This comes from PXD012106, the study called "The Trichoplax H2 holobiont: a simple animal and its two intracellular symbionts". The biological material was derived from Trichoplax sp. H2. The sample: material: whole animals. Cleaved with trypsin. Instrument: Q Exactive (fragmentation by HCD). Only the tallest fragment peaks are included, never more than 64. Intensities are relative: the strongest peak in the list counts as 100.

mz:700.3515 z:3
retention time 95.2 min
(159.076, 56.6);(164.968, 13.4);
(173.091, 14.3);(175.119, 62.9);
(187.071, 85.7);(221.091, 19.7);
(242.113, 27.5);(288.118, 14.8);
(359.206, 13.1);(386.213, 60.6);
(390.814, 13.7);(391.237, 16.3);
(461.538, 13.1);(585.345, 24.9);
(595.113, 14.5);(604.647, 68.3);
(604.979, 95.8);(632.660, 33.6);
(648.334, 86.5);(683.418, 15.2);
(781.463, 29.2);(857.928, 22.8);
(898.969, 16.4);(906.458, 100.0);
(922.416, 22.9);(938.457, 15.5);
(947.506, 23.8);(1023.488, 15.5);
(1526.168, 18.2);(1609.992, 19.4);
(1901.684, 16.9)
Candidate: DATPSENTSTVTNPVAKPNR 90%
Modified residues: none; Formula: C86H143N27O34; Monoisotopic mass: 2098.0291 Da; Precursor mass error: +1.7 ppm; Matched intensity: 62%; Bonds covered: 7 of 19; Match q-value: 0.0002; Measured neutral mass: 2098.033 Da
Annotation: 906.46 y17²⁺; 604.98 y17³⁺ isotope; 187.07 b2; 604.65 y17³⁺; 175.12 y1; 386.21 y3; 159.08 a2; 781.46 y7; 585.35 y5; 857.93 y16²⁺; 391.24 y7²⁺; 288.12 b3; 173.09 int(AT)